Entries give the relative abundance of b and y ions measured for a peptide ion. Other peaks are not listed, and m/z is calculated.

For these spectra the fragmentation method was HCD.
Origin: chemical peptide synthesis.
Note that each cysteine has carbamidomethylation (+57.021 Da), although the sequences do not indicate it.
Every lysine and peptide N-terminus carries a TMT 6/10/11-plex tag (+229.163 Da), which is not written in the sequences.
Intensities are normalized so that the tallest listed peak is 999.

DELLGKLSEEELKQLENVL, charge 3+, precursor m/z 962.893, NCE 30
- 786.948  999 <b10(2+)>
- 851.469  999 <b11(2+)>
- 614.389  874 <b7(2+)>
- 722.427  874 <b9(2+)>
- 908.011  749 <b12(2+)>
- 1207.219  749 <y17(2+)>
- 1271.741  749 <y18(2+)>
- 557.847  624 <b6(2+)>
- 1086.640  624 <b13(2+)>
- 345.197  500 <b1>
- 474.240  500 <b2>
- 1094.135  500 <y15(2+)>
- 1150.677  500 <y16(2+)>
- 587.324  375 <b3>
- 657.905  375 <b8(2+)>
- 700.408  375 <b4>
- 1072.656  375 <y7>
- 1185.740  375 <y8>
- 715.398  125 <y6>
- 757.429  125 <b5>
- 1314.783  125 <y9>
- 1443.846  125 <b9>
- 1659.900  125 <y12>

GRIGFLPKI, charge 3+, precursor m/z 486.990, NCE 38
- 586.413  999 <y3>
- 489.360  240 <y2>
- 293.710  220 <y3(2+)>
- 437.279  190 <b6(2+)>
- 423.786  180 <y5(2+)>
- 380.737  160 <b5(2+)>
- 222.150  150 <b2(2+)>
- 443.293  90 <b2>
- 485.805  80 <b7(2+)>
- 699.497  70 <y4>
- 873.551  70 <b6>
- 307.203  60 <b4(2+)>
- 760.467  60 <b5>
- 846.565  50 <y5>
- 132.102  30 <y1>
- 903.586  30 <y6>
- 350.252  20 <y4(2+)>
- 613.398  20 <b4>
- 1016.671  20 <y7>
- 287.192  10 <b1>

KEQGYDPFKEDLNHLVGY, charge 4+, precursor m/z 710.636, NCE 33
- 751.410  999 <b13(3+)>
- 590.324  460 <b6(2+)>
- 675.701  230 <b11(3+)>
- 797.097  220 <b14(3+)>
- 713.396  150 <b12(3+)>
- 594.345  60 <b9(3+)>
- 1126.612  40 <b13(2+)>
- 182.081  30 <y1>
- 239.103  30 <y2>
- 358.739  30 <b2(2+)>
- 637.359  30 <b10(3+)>
- 782.422  30 <y11(2+)>
- 830.948  30 <y12(2+)>
- 338.171  20 <y3>
- 588.314  20 <y5>
- 834.791  20 <b15(3+)>
- 532.811  10 <b5(2+)>
- 638.851  10 <b7(2+)>
- 1179.641  10 <b6>

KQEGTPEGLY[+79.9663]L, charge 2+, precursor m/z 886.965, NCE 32
- 699.903  999 <b9(2+)>
- 643.361  829 <b8(2+)>
- 614.851  579 <b7(2+)>
- 821.418  579 <b10(2+)>
- 771.332  460 <y6>
- 1002.598  460 <b5>
- 501.803  290 <b5(2+)>
- 587.428  140 <b1>
- 844.529  140 <b3>
- 375.132  110 <y2>
- 545.237  110 <y4>
- 901.551  100 <b4>
- 1228.694  90 <b7>
- 715.487  60 <b2>
- 488.216  50 <y3>
- 550.329  50 <b6(2+)>

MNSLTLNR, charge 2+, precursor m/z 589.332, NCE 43
- 175.119  999 <y1>
- 562.286  939 <b3>
- 675.370  549 <b4>
- 776.417  549 <b5>
- 475.254  340 <b2>
- 361.211  310 <b1>
- 817.453  250 <y7>
- 289.162  130 <y2>
- 503.294  130 <y4>
- 703.410  130 <y6>
- 402.246  100 <y3>
- 616.378  80 <y5>
- 889.501  80 <b6>

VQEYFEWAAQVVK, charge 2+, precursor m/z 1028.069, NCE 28
- 376.276  999 <y1>
- 475.344  609 <y2>
- 1025.514  559 <b6>
- 329.239  480 <b1>
- 773.508  450 <y5>
- 586.340  430 <b3>
- 844.545  400 <y6>
- 1030.625  380 <y7>
- 749.403  340 <b4>
- 574.413  310 <y3>
- 1211.593  270 <b7>
- 1282.631  270 <b8>
- 702.471  250 <y4>
- 896.472  250 <b5>
- 457.297  240 <b2>
- 1353.668  210 <b9>
- 1306.736  200 <y9>
- 1469.799  180 <y10>
- 1159.667  170 <y8>
- 1580.795  160 <b11>
- 1679.863  150 <b12>
- 1481.726  140 <b10>
- 1726.900  120 <y12>
- 1598.842  50 <y11>

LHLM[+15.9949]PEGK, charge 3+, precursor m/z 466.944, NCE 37
- 480.313  999 <b2>
- 659.393  609 <y4>
- 433.297  440 <y2>
- 562.340  260 <y3>
- 343.254  240 <b1>
- 240.660  220 <b2(2+)>
- 297.202  220 <b3(2+)>
- 593.397  200 <b3>
- 330.200  150 <y4(2+)>
- 370.720  100 <b4(2+)>
- 376.276  60 <y1>
- 740.433  40 <b4>

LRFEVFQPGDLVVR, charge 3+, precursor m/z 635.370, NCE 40
- 755.441  999 <y7>
- 486.340  639 <y4>
- 709.885  629 <b10(2+)>
- 388.237  519 <b4(2+)>
- 175.119  500 <y1>
- 575.335  450 <b7(2+)>
- 658.388  290 <y6>
- 874.535  250 <b5>
- 511.305  230 <b6(2+)>
- 775.466  200 <b4>
- 1021.603  190 <b6>
- 1149.662  160 <b7>
- 437.771  150 <b5(2+)>
- 1030.568  120 <y9>
- 250.181  100 <b2(2+)>
- 378.224  90 <y7(2+)>
- 601.367  90 <y5>
- 865.496  90 <b13(2+)>
- 883.500  90 <y8>
- 274.187  80 <y2>
- 373.256  70 <y3>
- 766.427  70 <b11(2+)>
- 1129.636  60 <y10>
- 1418.763  50 <b10>
- 343.254  40 <b1>
- 652.372  40 <b9(2+)>
- 499.355  30 <b2>
- 1405.747  30 <y12>
- 323.716  20 <b3(2+)>
- 815.961  20 <b12(2+)>
- 1258.679  20 <y11>
- 623.861  10 <b8(2+)>
- 646.424  10 <b3>

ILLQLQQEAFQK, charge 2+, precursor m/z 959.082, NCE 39
- 343.254  999 <b1>
- 456.338  979 <b2>
- 697.481  729 <b4>
- 569.422  669 <b3>
- 376.276  490 <y1>
- 722.440  380 <y4>
- 504.334  350 <y2>
- 651.403  340 <y3>
- 810.565  310 <b5>
- 851.482  200 <y5>
- 938.624  190 <b6>
- 979.541  180 <y6>
- 1107.600  180 <y7>
- 1220.684  180 <y8>
- 1195.725  120 <b8>
- 1348.742  110 <y9>
- 1066.682  90 <b7>
- 1266.762  80 <b9>
- 1461.826  80 <y10>
- 1574.910  60 <y11>
- 1413.830  30 <b10>
- 1541.889  20 <b11>

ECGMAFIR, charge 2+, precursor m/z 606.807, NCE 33
- 175.119  999 <y1>
- 778.343  859 <b5>
- 925.411  759 <b6>
- 707.305  350 <b4>
- 854.401  310 <y7>
- 359.213  280 <b1>
- 1038.495  240 <b7>
- 576.265  170 <b3>
- 694.370  100 <y6>
- 519.243  80 <b2>
- 506.309  70 <y4>
- 288.203  60 <y2>
- 435.271  40 <y3>

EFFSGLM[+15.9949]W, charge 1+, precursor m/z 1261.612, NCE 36
- 359.213  999 <b1>
- 797.403  909 <b5>
- 506.281  839 <b2>
- 740.382  549 <b4>
- 653.350  519 <b3>
- 910.487  420 <b6>
- 205.097  40 <y1>
- 352.133  40 <y2>